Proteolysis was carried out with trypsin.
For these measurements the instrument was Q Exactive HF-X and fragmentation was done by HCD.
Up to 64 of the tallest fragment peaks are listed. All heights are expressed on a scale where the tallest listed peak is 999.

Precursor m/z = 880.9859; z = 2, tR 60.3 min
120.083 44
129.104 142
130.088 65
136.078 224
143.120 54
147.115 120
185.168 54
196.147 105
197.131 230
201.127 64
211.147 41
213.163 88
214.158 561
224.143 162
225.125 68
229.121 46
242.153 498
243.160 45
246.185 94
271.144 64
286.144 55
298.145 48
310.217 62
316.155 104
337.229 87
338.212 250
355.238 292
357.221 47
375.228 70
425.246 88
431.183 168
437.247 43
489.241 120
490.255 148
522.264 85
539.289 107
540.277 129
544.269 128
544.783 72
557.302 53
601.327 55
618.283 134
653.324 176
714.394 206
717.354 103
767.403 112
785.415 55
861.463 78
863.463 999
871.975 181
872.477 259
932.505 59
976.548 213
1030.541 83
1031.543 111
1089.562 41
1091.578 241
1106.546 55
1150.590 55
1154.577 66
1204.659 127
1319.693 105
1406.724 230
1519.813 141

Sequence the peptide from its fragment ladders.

For precursor m/z 880.9859 and charge 2+: neutral mass 1759.957 Da.

Starting from water plus a proton (19.018), the y series reads from the C-terminus:
y1 147.115: +128.097 = K
y2 246.185: +99.070 = V
y3 375.228: +129.043 = E
y4 490.255: +115.027 = D
y5 653.324: +163.069 = Y
y7 863.463: +210.139 = a gap (could be L/I + P, in either order)
y8 976.548: +113.085 = L/I
y9 1091.578: +115.030 = D
y10 1204.659: +113.081 = L/I
y11 1319.693: +115.034 = D
y12 1406.724: +87.031 = S
y13 1519.813: +113.089 = L/I
Last y ion to whole peptide (MH+): 241.15 = a gap (could be L/I + Q, in either order)

b series (read from the N-terminus; start 1.007, a proton):
b2 242.153: +241.146 = a gap (could be L/I + Q, in either order)
b3 355.238: +113.085 = L/I
b5 557.302: +202.064 = a gap (could be A + M, or D + S, in either order)
b7 785.415: +228.113 = a gap (could be D + L/I, or E + V, or M + P, in either order)

Reading, N- to C-terminus: <241.146>LSDLDL<210.139>YDEVK (unresolved stretches are given as masses). I and L are not distinguished.

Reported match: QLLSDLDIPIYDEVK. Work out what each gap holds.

QL accounts for the 241.146 gap (calc. 241.143).
PI accounts for the 210.139 gap (calc. 210.137).
The peptide's calculated mass is 1759.924 Da.

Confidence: secure
Explained peaks: {"y7": 863.463, "a2": 214.158, "b2": 242.153, "b3": 355.238, "parent-H2O++ isotope": 872.477, "b3-NH3": 338.212, "y9": 1091.578, "y12": 1406.724, "imm Y": 136.078, "y8": 976.548, "parent-H2O++": 871.975, "y5": 653.324, "int. SDLD": 431.183, "b2-H2O": 224.143, "y4": 490.255, "y1-H2O": 129.104, "y13": 1519.813, "int. PIYDE": 618.283, "b5-NH3": 540.277, "y10": 1204.659, "int. PIYD": 489.241, "y1": 147.115, "b7-H2O": 767.403, "b5-H2O": 539.289, "y11": 1319.693, "int. LSD": 316.155, "int. PIYDEV": 717.354, "y2": 246.185, "b4-NH3": 425.246, "b3-H2O": 337.229, "y3": 375.228, "b2-NH3": 225.125, "y1-NH3": 130.088, "int. LS": 201.127, "b7": 785.415, "b5": 557.302, "int. LSD-H2O": 298.145, "y3-H2O": 357.221, "int. DL": 229.121, "int. IP": 211.147}